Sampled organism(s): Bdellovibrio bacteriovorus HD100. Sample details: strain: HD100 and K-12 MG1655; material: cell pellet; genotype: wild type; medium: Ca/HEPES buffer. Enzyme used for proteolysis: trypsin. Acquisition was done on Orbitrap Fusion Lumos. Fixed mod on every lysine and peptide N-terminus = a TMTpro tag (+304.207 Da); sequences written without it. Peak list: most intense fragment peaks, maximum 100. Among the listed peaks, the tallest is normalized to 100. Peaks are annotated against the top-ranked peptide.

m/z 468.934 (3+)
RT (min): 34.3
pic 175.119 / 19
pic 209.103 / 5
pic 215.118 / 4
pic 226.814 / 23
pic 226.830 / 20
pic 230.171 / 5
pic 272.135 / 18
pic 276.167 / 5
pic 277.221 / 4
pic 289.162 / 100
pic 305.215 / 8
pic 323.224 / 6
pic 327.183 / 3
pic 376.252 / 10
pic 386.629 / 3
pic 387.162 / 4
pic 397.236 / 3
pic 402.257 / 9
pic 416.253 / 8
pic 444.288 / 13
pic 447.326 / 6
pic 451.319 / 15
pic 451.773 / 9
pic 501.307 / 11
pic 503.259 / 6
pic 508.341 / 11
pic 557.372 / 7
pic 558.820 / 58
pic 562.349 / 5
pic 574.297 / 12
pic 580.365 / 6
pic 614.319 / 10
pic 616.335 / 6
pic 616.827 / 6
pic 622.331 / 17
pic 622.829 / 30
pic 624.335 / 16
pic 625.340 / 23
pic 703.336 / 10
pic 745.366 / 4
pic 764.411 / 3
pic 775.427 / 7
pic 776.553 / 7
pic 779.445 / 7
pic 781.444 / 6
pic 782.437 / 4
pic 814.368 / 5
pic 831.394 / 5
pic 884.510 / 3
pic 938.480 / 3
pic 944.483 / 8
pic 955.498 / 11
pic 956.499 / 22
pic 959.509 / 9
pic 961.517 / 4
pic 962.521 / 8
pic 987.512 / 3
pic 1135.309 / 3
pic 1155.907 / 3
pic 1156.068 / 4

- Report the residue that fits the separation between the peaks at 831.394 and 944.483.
  A residue mass of 113.084, that of leucine or isoleucine (L/I), matches the observed gap of 113.089.

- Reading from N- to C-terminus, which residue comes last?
  Arginine (R).

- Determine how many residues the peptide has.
  Residues: 9.

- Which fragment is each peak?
  175.119,y1 +R
289.162,y2 +N
503.259,y4 +VD
574.297,y5 +A
703.336,y6 +E
831.394,y7 +Q
944.483,y8 +I
416.253,b4^2
451.773,b5^2 +A
501.307,b6^2 +V
558.820,b7^2 +D
272.135,y2-17
387.162,y3-17
814.368,y7-17
557.372,b2-17
305.215,tag ion

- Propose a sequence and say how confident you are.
  RIQEAVDNR
ID confidence: 0.99
Also possible: nothing close